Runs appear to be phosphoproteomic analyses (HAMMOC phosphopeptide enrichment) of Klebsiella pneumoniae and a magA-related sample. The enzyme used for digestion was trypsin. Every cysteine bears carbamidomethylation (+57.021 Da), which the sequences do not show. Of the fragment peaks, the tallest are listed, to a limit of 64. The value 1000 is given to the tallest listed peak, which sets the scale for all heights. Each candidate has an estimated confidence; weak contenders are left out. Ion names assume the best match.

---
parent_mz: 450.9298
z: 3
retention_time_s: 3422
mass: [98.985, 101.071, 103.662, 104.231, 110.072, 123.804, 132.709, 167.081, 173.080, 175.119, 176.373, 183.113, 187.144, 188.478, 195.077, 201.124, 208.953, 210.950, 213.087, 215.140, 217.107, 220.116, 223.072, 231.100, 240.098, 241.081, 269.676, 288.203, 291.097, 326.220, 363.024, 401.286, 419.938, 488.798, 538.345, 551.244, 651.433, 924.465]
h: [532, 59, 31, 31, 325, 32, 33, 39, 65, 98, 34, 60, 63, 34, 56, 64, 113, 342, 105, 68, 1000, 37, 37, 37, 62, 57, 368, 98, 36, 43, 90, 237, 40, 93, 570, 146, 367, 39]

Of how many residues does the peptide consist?
Length: 11 residues.

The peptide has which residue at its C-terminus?
Arginine [R].

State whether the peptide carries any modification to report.
None.

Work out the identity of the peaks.
101.07 = a1; 110.07 = imm(H); 175.12 = y1; 187.14 = int(TL-CO); 215.14 = int(TL); 240.10 = b2-H2O; 241.08 = b2-NH3; 269.68 = y4(2+); 288.20 = y2; 326.22 = y5(2+); 401.29 = y3; 488.80 = y8-H2O(2+); 538.35 = y4; 651.43 = y5

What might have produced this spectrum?
QEVETLLHLIR 0.99

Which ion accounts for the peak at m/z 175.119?
m/z: 175.119 | Ion: y1 | Description: the last residue (R), charge 1+

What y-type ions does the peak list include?
y1, y2, y3, y4 and y5.